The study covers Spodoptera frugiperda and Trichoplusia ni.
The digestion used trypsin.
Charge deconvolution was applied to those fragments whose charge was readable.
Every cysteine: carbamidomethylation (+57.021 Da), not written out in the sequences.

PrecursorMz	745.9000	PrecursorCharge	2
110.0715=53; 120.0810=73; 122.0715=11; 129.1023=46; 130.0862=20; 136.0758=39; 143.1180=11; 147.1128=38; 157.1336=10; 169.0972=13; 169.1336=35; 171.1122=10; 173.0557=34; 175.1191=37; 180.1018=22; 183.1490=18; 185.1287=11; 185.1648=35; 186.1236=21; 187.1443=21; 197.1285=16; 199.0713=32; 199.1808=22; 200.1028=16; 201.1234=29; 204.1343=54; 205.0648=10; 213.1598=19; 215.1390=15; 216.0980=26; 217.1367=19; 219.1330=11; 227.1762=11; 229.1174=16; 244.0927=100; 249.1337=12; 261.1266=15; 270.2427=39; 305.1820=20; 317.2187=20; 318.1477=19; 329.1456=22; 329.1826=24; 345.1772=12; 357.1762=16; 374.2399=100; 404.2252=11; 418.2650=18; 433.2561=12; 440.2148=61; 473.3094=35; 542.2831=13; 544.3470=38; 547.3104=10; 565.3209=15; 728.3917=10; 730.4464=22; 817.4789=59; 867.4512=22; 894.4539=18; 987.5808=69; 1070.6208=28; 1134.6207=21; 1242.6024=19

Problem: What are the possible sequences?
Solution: N(+0.98)GALM(+15.99)GLSSVAVGLGK
Est. probability: 0.98

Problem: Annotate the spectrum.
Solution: y1-H2O at 129.1023, y1-NH3 at 130.0862, y1 at 147.1128, b2 at 173.0557, y2-H2O at 186.1236, y2 at 204.1343, a3 at 216.0980, b3 at 244.0927, y3 at 317.2187, internal-LM(+15.99)G at 318.1477, a4 at 329.1826, internal-GLSS at 345.1772, b4 at 357.1762, y4 at 374.2399, b5-CH4SO at 440.2148, y5 at 473.3094, y6 at 544.3470, y8 at 730.4464, y9 at 817.4789, y11 at 987.5808, y12-CH4SO at 1070.6208, y12 at 1134.6207

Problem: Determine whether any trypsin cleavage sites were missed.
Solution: The peptide contains none.